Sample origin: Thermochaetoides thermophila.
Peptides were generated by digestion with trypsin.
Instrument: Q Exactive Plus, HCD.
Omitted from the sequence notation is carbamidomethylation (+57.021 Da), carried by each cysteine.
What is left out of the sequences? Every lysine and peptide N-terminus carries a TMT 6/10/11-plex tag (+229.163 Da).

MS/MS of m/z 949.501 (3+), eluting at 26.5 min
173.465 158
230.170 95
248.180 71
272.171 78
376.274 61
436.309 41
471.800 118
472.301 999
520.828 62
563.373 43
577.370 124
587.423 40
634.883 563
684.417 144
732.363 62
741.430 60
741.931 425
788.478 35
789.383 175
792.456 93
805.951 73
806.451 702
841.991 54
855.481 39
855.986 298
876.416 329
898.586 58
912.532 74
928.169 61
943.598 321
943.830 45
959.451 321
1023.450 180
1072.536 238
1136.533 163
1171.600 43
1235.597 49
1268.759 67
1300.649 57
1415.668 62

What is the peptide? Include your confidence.
KAGLDPLDVDEVIM[Oxidation]SGGTSNTPR
Estimated confidence: confident
Competing matches: none close

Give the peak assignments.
{"whole tag": 230.170, "y2": 272.171, "b5++": 472.301, "b6++": 520.828, "b7++": 577.370, "b1": 587.423, "b8++": 634.883, "b9++": 684.417, "y7": 732.363, "b10++": 741.931, "y8": 789.383, "b11++": 806.451, "b12++": 855.986, "y9": 876.416, "b13++": 912.532, "p-CH4SO+++": 928.169, "b5": 943.598, "p-NH3+++": 943.830, "y10-CH4SO": 959.451, "y10": 1023.450, "y11-CH4SO": 1072.536, "y11": 1136.533, "y12-CH4SO": 1171.600, "y12": 1235.597, "b8": 1268.759, "y13-CH4SO": 1300.649, "y14-CH4SO": 1415.668}

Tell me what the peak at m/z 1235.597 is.
m/z 1235.597 is assigned as y12, that is, the last 12 residues (VIMSGGTSNTPR), charge 1+.

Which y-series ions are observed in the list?
y2, y7, y8, y9, y10, y11 and y12.